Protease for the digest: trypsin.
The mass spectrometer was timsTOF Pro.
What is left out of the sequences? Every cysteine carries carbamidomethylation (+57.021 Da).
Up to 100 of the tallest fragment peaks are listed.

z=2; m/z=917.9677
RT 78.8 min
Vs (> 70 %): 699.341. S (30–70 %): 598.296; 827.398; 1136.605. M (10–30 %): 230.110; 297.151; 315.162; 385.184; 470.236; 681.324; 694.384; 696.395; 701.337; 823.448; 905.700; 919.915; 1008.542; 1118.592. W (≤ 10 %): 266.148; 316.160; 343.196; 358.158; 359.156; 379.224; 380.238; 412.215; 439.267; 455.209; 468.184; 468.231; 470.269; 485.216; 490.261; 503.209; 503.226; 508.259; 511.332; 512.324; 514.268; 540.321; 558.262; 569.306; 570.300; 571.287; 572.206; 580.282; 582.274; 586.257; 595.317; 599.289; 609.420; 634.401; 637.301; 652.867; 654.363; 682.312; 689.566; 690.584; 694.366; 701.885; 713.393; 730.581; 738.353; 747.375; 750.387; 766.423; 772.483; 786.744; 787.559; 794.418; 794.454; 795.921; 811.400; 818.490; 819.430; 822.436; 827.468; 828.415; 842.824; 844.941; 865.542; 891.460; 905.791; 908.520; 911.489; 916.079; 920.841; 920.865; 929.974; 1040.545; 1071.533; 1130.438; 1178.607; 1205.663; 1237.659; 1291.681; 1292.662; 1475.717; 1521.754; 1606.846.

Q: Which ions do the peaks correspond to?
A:
230.110 y2
297.151 b3-H2O
315.162 b3
343.196 y3
385.184 internal-PWT
412.215 b4
470.236 internal-PVCL
485.216 y4-H2O
503.226 y4
570.300 a5
580.282 b5-H2O
595.317 internal-PWTPL
598.296 b5
681.324 b6-H2O
682.312 b6-NH3
694.384 internal-PWTPLV
699.341 b6
827.398 y7
891.460 b8-H2O
1008.542 b9
1118.592 b10-H2O
1136.605 b10
1237.659 y11
1475.717 b13-NH3

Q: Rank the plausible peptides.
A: NSIPWTPLVQPVCLPN (0.99)

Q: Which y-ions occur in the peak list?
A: y2, y3, y4, y7 and y11.

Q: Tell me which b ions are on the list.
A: b3, b4, b5, b6, b9 and b10.